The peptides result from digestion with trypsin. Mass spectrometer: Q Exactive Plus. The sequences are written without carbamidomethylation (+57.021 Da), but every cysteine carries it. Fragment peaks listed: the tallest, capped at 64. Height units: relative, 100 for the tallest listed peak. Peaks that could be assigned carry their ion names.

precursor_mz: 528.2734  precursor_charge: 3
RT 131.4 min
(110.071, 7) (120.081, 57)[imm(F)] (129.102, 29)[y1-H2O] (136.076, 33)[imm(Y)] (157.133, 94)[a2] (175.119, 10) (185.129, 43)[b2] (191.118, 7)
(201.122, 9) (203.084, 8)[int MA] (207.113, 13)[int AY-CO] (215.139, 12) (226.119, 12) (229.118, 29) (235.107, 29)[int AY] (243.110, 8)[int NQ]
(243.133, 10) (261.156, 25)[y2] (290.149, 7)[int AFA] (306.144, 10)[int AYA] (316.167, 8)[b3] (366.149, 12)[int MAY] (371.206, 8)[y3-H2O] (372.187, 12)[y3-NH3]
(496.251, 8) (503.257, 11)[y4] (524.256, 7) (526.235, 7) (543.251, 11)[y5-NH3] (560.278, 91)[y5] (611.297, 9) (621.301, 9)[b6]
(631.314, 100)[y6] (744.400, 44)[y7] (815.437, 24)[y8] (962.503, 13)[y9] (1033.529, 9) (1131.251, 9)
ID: ALMAYAFALAGNQNK
Confidence: high
Modifications: none
Calculated mass: 1581.7973 Da
Precursor mass error: +0.6 ppm
Bonds covered: 9 of 14